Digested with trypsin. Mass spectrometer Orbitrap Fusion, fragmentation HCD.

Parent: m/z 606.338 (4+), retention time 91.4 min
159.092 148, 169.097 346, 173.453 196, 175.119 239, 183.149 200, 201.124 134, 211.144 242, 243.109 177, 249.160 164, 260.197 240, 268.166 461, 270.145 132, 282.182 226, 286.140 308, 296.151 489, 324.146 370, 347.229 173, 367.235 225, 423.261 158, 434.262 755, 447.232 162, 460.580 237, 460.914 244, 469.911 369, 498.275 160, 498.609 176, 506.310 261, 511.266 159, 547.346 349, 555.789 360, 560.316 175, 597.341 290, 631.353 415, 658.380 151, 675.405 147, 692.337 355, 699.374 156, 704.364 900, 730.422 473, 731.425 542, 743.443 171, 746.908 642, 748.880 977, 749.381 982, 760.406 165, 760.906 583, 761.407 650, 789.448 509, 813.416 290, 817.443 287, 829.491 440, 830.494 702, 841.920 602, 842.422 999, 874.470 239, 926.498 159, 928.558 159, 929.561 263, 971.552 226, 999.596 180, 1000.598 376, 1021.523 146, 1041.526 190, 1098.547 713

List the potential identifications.
(-17.03)-QFKPLYEHRPQLINQISSIK
Match probability: 99%

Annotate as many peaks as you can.
260.20 y2
347.23 y3
434.26 y4
547.35 y5
675.41 y6
789.45 y7
597.34 b5
760.41 b6
704.36 b11++
469.91 b11+++
760.91 b12++
817.44 b13++
874.47 b14++
658.38 y6-NH3
761.41 b12++ 13C
Likely also present: IGDLNFEYIK (2+), giving b3 286.14, y3 423.26, y5 699.37, y6 813.42, y7 926.50, y8 1041.53, y9 1098.55